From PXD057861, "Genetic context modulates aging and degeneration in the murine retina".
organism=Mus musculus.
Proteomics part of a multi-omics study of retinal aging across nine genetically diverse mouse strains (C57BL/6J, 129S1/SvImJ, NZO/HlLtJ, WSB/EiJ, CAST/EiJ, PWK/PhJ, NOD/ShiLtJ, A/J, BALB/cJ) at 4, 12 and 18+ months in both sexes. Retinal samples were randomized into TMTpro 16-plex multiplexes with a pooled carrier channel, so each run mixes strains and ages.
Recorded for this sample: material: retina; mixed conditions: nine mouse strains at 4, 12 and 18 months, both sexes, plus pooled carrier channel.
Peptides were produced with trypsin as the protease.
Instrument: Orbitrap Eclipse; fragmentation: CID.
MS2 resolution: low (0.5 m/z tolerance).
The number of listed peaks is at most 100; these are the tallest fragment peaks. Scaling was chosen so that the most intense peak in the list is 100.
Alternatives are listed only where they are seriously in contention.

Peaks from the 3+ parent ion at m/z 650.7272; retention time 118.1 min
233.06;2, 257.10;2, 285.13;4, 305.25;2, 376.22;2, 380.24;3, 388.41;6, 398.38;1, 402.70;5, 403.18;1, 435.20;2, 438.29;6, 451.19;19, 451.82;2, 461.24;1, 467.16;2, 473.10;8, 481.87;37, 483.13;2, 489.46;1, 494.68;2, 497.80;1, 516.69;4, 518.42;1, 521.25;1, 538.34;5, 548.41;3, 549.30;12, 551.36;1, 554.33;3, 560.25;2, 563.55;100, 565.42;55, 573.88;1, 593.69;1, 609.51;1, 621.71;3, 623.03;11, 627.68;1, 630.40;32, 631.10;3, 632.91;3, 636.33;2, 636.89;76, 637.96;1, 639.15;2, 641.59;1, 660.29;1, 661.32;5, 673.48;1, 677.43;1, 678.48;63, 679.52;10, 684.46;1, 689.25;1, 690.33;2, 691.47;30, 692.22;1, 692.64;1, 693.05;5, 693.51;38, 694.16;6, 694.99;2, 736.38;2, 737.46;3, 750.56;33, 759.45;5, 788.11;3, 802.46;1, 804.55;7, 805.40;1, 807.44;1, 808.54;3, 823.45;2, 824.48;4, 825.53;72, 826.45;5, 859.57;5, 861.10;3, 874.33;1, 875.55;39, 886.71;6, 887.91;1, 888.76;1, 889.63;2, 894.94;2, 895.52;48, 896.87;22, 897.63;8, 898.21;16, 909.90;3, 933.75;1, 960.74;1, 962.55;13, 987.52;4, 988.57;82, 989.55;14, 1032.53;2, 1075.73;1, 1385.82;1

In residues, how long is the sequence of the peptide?
The peptide has 12 residues.

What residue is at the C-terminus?
Lysine (K)

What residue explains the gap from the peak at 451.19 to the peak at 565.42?
It works out to 114.23, which fits asparagine (N) (residue mass 114.04).

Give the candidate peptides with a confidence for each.
(+304.21)-ALSDLALHFLNK(+304.21)
Confidence in the match: very strong, 99%

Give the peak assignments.
451.19 → y1
565.42 → y2
678.48 → y3
825.53 → y4
962.55 → y5
481.87 → y5++
1075.73 → y6
538.34 → y6++
630.40 → y8++
788.11 → y11++
691.47 → b4
804.55 → b5
875.55 → b6
438.29 → b6++
988.57 → b7
563.55 → b8++
636.89 → b9++
1385.82 → b10
693.51 → b10++
750.56 → b11++
808.54 → y4-NH3
554.33 → b8-H2O++
679.52 → y3 isotope
805.40 → b5 isotope
826.45 → y4 isotope
989.55 → b7 isotope

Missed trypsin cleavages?
The peptide contains none.